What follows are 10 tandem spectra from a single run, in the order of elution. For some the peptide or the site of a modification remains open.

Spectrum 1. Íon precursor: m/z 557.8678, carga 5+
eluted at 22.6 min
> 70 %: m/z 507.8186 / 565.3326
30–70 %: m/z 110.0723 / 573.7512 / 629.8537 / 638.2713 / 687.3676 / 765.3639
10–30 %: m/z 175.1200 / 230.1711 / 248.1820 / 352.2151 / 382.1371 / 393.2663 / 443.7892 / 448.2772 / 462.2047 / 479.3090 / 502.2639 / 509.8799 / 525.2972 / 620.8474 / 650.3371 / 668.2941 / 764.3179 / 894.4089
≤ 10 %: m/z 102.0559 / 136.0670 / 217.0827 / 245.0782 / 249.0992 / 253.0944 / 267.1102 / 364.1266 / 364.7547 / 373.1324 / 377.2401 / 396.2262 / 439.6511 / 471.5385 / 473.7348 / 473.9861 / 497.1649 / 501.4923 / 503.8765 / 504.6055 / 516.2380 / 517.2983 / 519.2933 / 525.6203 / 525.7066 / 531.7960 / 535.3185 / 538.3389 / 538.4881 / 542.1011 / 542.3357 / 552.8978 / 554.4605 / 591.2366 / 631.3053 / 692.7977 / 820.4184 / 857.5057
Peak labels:
- imm(E), 102.0559
- imm(H), 110.0723
- y1, 175.1200
- int(DE-CO), 217.0827
- whole tag, 230.1711
- int(DE), 245.0782
- int(EH-H2O), 249.0992
- int(HD), 253.0944
- int(EH), 267.1102
- int(DEH-H2O), 364.1266
- y4^2, 364.7547
- b1, 377.2401
- int(DEH), 382.1371
- y5^2, 393.2663
- y6^2, 443.7892
- b2, 448.2772
- b10^3, 471.5385
- y7^2, 479.3090
- int(DDEH), 497.1649
- y8^2, 507.8186
- b11^3, 509.8799
- b7^2, 516.2380
- b3-H2O, 517.2983
- b12^3, 552.8978
- p-NH3^5, 554.4605
- y9^2, 565.3326
- b8^2, 573.7512
- b13^3, 591.2366
- y10-H2O^2, 620.8474
- y10^2, 629.8537
- y15^3, 631.3053
- b9^2, 638.2713
- b4, 650.3371
- y11^2, 687.3676
- b11^2, 764.3179
- b5, 765.3639
- y13^2, 820.4184
- b6, 894.4089
First choice: [TMT6plex]-FASDDEHDEHDEN[Deamidated]GATGPVK[TMT6plex]R (98%)

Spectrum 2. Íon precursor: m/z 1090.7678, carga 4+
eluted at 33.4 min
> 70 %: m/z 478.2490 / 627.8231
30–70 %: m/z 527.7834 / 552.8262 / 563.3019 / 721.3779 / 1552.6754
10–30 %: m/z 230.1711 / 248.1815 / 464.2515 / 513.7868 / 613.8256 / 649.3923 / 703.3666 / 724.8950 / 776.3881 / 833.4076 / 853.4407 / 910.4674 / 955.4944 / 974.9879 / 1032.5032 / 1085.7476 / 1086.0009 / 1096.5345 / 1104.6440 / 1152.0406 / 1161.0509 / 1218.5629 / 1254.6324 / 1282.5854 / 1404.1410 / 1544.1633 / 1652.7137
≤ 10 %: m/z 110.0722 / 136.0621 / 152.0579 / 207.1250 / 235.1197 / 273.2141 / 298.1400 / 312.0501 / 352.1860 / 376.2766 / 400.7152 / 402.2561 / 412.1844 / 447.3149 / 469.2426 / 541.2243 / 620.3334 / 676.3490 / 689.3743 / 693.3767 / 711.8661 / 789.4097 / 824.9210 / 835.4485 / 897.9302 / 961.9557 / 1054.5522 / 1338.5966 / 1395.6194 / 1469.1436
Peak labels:
- imm(H), 110.0722
- int(PH-CO), 207.1250
- whole tag, 230.1711
- int(PH), 235.1197
- int(AEP), 298.1400
- y1, 376.2766
- b2, 402.2561
- int(PAEN), 412.1844
- y2, 447.3149
- b7-H2O^2, 469.2426
- b7^2, 478.2490
- b8^2, 527.7834
- int(PAENE), 541.2243
- y8^2, 552.8262
- b9^2, 563.3019
- b4, 620.3334
- b10^2, 627.8231
- y4, 649.3923
- b11^2, 676.3490
- y11^2, 689.3743
- b5-H2O, 703.3666
- b12^2, 711.8661
- b5, 721.3779
- y12^2, 724.8950
- b13^2, 776.3881
- y13^2, 789.4097
- y14^2, 824.9210
- b14^2, 833.4076
- y6, 835.4485
- y15^2, 853.4407
- b15^2, 897.9302
- y16^2, 910.4674
- b7, 955.4944
- b16^2, 961.9557
- y17^2, 974.9879
- y18^2, 1032.5032
- b8, 1054.5522
- p-H2O^4, 1085.7476
- p-NH3^4, 1086.0009
- y19^2, 1096.5345
- y8, 1104.6440
- y20-H2O^2, 1152.0406
- y20^2, 1161.0509
- y21^2, 1218.5629
- b10, 1254.6324
- y22^2, 1282.5854
- y23-NH3^2, 1338.5966
- y24-NH3^2, 1395.6194
- y24^2, 1404.1410
- y27-NH3^2, 1544.1633
First choice: [TMT6plex]-TAMSTPHVAEPAENEQDEQDENGAEASADLRADAMAK[TMT6plex] as its M+2 isotope (98%)

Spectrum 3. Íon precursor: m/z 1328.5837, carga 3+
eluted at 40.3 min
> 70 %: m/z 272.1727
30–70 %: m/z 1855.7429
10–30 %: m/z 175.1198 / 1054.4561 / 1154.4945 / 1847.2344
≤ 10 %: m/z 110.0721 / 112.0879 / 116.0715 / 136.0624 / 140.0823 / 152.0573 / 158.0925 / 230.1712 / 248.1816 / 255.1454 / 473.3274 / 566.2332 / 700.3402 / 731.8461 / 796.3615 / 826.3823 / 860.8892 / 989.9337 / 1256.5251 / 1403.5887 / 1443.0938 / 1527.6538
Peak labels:
- imm(H), 110.0721
- imm(R-NH3), 112.0879
- y1-NH3, 158.0925
- y1, 175.1198
- whole tag, 230.1712
- y2-NH3, 255.1454
- y2, 272.1727
- y6, 700.3402
- b11^2, 731.8461
- b12^2, 796.3615
- b13^2, 860.8892
- b15^2, 989.9337
- b16^2, 1054.4561
- b18^2, 1154.4945
- b23^2, 1443.0938
First choice: [TMT6plex]-SSVMRENENGEEEEEEAEFGEEDLFHQQGDPR as its M+2 isotope (90%)

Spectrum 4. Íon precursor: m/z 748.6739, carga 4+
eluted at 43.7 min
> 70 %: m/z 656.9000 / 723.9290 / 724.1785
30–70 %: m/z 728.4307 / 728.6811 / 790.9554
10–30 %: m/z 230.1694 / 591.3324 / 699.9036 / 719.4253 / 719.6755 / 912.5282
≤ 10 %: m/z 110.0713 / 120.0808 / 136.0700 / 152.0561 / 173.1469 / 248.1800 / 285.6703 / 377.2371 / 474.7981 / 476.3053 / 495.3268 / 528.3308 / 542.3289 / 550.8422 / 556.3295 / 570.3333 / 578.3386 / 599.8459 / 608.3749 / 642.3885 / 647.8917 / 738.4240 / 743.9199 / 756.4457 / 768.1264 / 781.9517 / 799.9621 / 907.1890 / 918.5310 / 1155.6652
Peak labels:
- imm(F), 120.0808
- whole tag, 230.1694
- b1, 377.2371
- b4^2, 474.7981
- b2, 476.3053
- y4^2, 495.3268
- y5-H2O^2, 550.8422
- b5^2, 556.3295
- b3, 591.3324
- b6^2, 599.8459
- y6^2, 608.3749
- y7-H2O^2, 647.8917
- y7^2, 656.9000
- b8^2, 699.9036
- p-H3PO4^4, 723.9290
- p-H3PO4^4 M+1, 724.1785
- p-H2O^4, 743.9199
- b9^2, 756.4457
- b10-H3PO4^2, 790.9554
First choice: [TMT6plex]-FVDK[TMT6plex]YSISLS[Phospho]PPEQQK[TMT6plex]K[TMT6plex] as its M+1 isotope (99%)

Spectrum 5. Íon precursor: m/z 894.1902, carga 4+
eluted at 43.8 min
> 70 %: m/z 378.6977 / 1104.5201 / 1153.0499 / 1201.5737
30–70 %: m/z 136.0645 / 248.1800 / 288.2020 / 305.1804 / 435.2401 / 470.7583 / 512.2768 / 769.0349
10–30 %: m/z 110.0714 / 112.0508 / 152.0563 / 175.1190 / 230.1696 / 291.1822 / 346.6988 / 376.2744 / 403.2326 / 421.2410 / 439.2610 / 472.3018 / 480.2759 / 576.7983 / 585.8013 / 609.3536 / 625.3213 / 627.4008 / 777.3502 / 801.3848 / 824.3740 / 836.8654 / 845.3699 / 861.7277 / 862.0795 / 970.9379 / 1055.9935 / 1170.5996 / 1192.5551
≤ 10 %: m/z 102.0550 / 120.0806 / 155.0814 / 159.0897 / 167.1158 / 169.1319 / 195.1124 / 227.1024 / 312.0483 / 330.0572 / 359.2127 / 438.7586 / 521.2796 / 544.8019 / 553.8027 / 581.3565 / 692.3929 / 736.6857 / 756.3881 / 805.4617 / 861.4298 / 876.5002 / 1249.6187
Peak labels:
- imm(E), 102.0550
- imm(H), 110.0714
- int(PG), 155.0814
- imm(W), 159.0897
- int(PP-CO), 167.1158
- y1, 175.1190
- int(PP), 195.1124
- int(EP), 227.1024
- whole tag, 230.1696
- y2, 288.2020
- b3^2, 305.1804
- b1, 359.2127
- b4^2, 378.6977
- y3, 403.2326
- b5^2, 435.2401
- b6^2, 470.7583
- b2, 472.3018
- b7-H2O^2, 512.2768
- b7^2, 521.2796
- b8-H2O^2, 576.7983
- a3, 581.3565
- b8^2, 585.8013
- b3, 609.3536
- y8^2, 625.3213
- b4-CH4SO, 692.3929
- y16^3, 736.6857
- b4, 756.3881
- y17^3, 769.0349
- y6, 777.3502
- y18^3, 801.3848
- y13^2, 970.9379
- y15^2, 1055.9935
- b17^2, 1104.5201
- y17^2, 1153.0499
- b8, 1170.5996
- y18-H2O^2, 1192.5551
- y18^2, 1201.5737
- y8, 1249.6187
First choice: [+229.1629]-ELHM[+15.9949]LATEPPPGITC[+58.0055]WQDK[+229.1629]DQMDDLR as its M+2 isotope (90%)

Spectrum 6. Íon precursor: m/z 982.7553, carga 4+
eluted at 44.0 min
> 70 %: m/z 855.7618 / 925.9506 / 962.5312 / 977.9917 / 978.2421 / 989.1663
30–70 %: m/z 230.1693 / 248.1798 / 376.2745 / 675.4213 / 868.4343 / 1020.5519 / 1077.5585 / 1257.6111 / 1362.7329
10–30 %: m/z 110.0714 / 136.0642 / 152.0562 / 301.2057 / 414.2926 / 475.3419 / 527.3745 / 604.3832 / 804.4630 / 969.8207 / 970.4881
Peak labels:
- whole tag, 230.1693
- b1, 301.2057
- y1, 376.2745
- b2, 414.2926
- y2, 475.3419
- b3, 527.3745
- y3, 604.3832
- y4, 675.4213
- y5, 804.4630
- b19^3, 855.7618
- b14^2, 868.4343
- b15^2, 925.9506
- y7, 962.5312
- y22^3, 969.8207
- p-H2O^4, 977.9917
- p-NH3^4, 978.2421
- b23^3, 989.1663
- b8, 1020.5519
- y8, 1077.5585
- y11, 1362.7329
First choice: [TMT6plex]-ALLGFSSDVTDREDDK[TMT6plex]NQDSVVN[Deamidated]GTEAEVK[TMT6plex] as its M+1 isotope (90%)

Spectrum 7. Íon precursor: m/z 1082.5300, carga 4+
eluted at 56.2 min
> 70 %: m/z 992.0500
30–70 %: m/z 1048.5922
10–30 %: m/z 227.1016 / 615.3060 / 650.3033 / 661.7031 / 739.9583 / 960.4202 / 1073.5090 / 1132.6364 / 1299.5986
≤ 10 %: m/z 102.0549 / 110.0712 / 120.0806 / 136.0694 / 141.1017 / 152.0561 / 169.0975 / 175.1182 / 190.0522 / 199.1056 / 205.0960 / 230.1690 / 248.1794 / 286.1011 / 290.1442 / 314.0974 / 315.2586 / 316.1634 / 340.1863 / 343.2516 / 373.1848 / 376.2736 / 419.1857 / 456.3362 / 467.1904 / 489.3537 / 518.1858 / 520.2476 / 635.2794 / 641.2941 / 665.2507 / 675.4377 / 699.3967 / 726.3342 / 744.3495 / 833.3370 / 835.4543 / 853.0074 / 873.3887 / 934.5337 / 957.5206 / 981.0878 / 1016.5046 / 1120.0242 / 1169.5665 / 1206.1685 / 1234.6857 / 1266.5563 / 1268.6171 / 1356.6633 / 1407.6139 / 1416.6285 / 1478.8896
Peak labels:
- imm(E), 102.0549
- imm(F), 120.0806
- int(PA-CO), 141.1017
- int(PA), 169.0975
- y1, 175.1182
- int(EP-CO), 199.1056
- int(FG), 205.0960
- int(EP), 227.1016
- whole tag, 230.1690
- y2, 290.1442
- int(PAF), 316.1634
- int(PEL), 340.1863
- int(PAFG), 373.1848
- y3, 419.1857
- int(FGFD), 467.1904
- y5, 615.3060
- int(PAFGFD), 635.2794
- y11-H2O^2, 641.2941
- y11^2, 650.3033
- b10^3, 661.7031
- b5^2, 675.4377
- b11^3, 699.3967
- y6-H2O, 726.3342
- b6^2, 739.9583
- y6, 744.3495
- b8^2, 853.0074
- y7, 873.3887
- b9^2, 934.5337
- y8, 960.4202
- b10^2, 992.0500
- b11^2, 1048.5922
- y9, 1073.5090
- b13^2, 1132.6364
- b14^2, 1206.1685
- b15^2, 1234.6857
- y11, 1299.5986
First choice: [TMT6plex]-K[TMT6plex]LK[TMT6plex]YEEPEYDIPAFGFDS[Phospho]EPELSEEPVEDR as its M+2 isotope (99%)

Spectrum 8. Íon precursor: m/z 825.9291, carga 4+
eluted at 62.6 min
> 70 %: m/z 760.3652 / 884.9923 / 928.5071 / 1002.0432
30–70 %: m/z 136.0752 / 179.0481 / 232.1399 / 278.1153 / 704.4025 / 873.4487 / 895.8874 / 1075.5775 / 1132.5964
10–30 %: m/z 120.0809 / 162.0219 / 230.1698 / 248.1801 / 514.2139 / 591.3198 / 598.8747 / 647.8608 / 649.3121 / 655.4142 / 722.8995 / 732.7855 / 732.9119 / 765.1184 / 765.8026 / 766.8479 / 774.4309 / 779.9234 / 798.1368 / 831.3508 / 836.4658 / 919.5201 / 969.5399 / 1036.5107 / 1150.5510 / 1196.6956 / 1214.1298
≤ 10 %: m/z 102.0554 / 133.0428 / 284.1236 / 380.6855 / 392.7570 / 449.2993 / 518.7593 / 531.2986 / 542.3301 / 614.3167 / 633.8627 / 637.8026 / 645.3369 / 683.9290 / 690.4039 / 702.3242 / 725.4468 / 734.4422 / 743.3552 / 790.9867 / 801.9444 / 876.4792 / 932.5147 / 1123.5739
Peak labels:
- imm(E), 102.0554
- imm(F), 120.0809
- imm(Y), 136.0752
- whole tag, 230.1698
- y2, 232.1399
- int(YN), 278.1153
- b3, 531.2986
- b4, 645.3369
- y13^2, 722.8995
- b5, 760.3652
- y14^2, 779.9234
- y15^2, 836.4658
- b6, 873.4487
- y16-NH3^2, 876.4792
- y16^2, 884.9923
- y17^2, 928.5071
- y18^2, 1002.0432
- b7, 1036.5107
- y19^2, 1075.5775
- y20^2, 1132.5964
- b8, 1150.5510
- y21^2, 1214.1298
First choice: [TMT6plex]-ATENDIYNFFSPLNPVRVHIEIGPDGR as its M+1 isotope (99%)

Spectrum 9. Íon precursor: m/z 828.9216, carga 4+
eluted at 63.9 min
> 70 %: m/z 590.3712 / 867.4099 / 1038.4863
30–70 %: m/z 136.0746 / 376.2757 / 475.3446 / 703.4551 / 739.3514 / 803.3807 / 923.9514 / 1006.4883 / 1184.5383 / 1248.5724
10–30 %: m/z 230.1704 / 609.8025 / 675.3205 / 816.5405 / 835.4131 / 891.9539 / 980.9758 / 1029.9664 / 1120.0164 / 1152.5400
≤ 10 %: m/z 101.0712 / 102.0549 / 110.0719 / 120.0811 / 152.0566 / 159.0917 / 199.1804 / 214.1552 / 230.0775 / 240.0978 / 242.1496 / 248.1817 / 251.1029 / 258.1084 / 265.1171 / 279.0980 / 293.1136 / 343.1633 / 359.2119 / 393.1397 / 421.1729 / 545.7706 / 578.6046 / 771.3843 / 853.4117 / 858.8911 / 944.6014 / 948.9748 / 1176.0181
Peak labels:
- imm(Q), 101.0712
- imm(E), 102.0549
- imm(Y), 136.0746
- int(QL-CO), 214.1552
- int(ND), 230.0775
- whole tag, 230.1704
- int(EQ-H2O), 240.0978
- int(QL), 242.1496
- int(DY-CO), 251.1029
- int(EQ), 258.1084
- int(YE-CO), 265.1171
- int(DY), 279.0980
- int(YE), 293.1136
- int(LND), 343.1633
- b1, 359.2119
- y1, 376.2757
- int(NDY), 393.1397
- int(YEQ), 421.1729
- y2, 475.3446
- b7^2, 545.7706
- y3, 590.3712
- b8^2, 609.8025
- b9^2, 675.3205
- y4, 703.4551
- b10^2, 739.3514
- b11^2, 803.3807
- y5, 816.5405
- b12-NH3^2, 858.8911
- b12^2, 867.4099
- b13^2, 923.9514
- y6, 944.6014
- b14^2, 980.9758
- b15-NH3^2, 1029.9664
- b15^2, 1038.4863
- b16^2, 1120.0164
- b17-NH3^2, 1176.0181
- b17^2, 1184.5383
- b18^2, 1248.5724
First choice: [TMT6plex]-EM[Oxidation]AEIRDQMQQQLNDYEQLLDVK[TMT6plex] as its M+1 isotope (99%)

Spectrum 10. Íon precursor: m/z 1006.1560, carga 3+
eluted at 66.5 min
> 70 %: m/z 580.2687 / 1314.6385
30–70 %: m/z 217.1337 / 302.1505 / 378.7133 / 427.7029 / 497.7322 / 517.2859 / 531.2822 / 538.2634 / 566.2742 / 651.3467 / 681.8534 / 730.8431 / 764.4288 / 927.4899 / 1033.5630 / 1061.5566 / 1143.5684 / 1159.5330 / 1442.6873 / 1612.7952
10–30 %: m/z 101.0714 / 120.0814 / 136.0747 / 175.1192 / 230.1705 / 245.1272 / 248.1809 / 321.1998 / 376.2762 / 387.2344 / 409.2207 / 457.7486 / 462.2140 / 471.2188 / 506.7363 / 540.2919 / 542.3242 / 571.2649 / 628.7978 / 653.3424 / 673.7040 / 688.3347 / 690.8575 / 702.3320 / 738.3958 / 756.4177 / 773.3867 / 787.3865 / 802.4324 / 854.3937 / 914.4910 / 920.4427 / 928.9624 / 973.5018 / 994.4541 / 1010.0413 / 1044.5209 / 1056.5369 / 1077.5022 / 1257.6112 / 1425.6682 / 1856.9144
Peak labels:
- imm(Q), 101.0714
- imm(F), 120.0814
- imm(Y), 136.0747
- y1, 175.1192
- whole tag, 230.1705
- y2-NH3, 245.1272
- int(PFG), 302.1505
- b4-H3PO4^2, 321.1998
- b5-H3PO4^2, 378.7133
- y3, 409.2207
- b5^2, 427.7029
- b7-H3PO4^2, 457.7486
- b6-H2O^2, 462.2140
- b6^2, 471.2188
- b7-H2O^2, 497.7322
- b7^2, 506.7363
- b8-H3PO4^2, 531.2822
- y4, 538.2634
- b3-H3PO4, 542.3242
- b8-H2O^2, 571.2649
- b8^2, 580.2687
- b9^2, 628.7978
- y5, 651.3467
- b10-H3PO4^2, 653.3424
- b11-H3PO4^2, 681.8534
- b10^2, 702.3320
- b11^2, 730.8431
- b12-H3PO4^2, 738.3958
- b5-H3PO4, 756.4177
- y6, 764.4288
- b12^2, 787.3865
- b13-H3PO4^2, 802.4324
- b5, 854.3937
- b7-H3PO4, 914.4910
- y16-NH3^2, 920.4427
- y7, 927.4899
- y16^2, 928.9624
- b7-H2O, 994.4541
- y8, 1056.5369
- b8-H3PO4, 1061.5566
- y9, 1143.5684
- b8, 1159.5330
- y10, 1257.6112
- y11, 1314.6385
- y12-NH3, 1425.6682
- y12, 1442.6873
- y14, 1612.7952
- y16, 1856.9144
First choice: [TMT6plex]-SRS[Phospho]VDSAFPFGLQGNSEYLIEFSR as its M+1 isotope (65%); [TMT6plex]-S[Phospho]RSVDSAFPFGLQGNSEYLIEFSR as its M+1 isotope (30%)
Too few site-determining ions to place the modification firmly.

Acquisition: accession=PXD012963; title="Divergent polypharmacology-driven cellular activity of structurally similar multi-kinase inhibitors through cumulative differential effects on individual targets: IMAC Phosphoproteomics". The sample material stems from Homo sapiens. The sample: strain: NCI-H1155; material: cells; health: lung cancer cell line; dose: 1 µM; time: 3 h; extract: IMAC phosphopeptide enrichment; tmt channels: DMSO vehicle, foretinib, cabozantinib (duplicates each). Enzyme used for proteolysis: trypsin. The mass spectrometer was Q Exactive.